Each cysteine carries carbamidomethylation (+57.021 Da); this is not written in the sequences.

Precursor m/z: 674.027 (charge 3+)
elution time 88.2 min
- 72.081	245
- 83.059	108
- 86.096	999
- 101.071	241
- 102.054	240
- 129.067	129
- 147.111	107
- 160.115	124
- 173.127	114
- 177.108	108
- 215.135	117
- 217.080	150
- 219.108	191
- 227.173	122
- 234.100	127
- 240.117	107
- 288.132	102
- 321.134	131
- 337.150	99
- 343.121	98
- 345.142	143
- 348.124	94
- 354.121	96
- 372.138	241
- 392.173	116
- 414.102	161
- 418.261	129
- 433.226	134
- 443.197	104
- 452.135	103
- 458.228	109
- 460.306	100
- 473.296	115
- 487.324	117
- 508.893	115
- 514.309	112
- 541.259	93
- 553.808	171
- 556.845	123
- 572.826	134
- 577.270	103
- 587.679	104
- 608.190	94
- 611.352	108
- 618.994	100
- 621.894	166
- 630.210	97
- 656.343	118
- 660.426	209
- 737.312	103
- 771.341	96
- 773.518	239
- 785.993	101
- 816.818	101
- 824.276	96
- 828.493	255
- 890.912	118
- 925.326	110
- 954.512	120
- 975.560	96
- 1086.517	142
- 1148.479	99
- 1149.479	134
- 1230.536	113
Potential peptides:
- TDQITASMENGVLTVTVLK: probable, 90%
Mods: none
Theoretical neutral mass: 2019.0558 Da
Explained intensity: 35%
Protein: SHSP domain-containing protein (L484_006032, W9QZV2)
Measured neutral mass: 2019.059 Da
Ion assignments: y1 +K (147.111) | y4 +TVL (460.306) | y6 +TV (660.426) | y7 +L (773.518) | b2 +TD (217.080) | b3 +Q (345.142) | b4 +I (458.228) | b11 (1148.479) | b5-H2O (541.259) | b12-NH3 (1230.536) | imm V (72.081) | imm L/I (86.096) | imm Q (101.071) | imm E (102.054) | b11 13C (1149.479)

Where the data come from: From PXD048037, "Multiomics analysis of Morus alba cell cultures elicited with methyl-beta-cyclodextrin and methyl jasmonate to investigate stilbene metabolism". Organism(s): Morus alba. Sample details: material: suspension culture cells; extract: total protein, phenol extraction, tryptic digest. Proteolysis was carried out with trypsin. Instrument: 6550 iFunnel Q-TOF LC/MS (fragmentation by CID).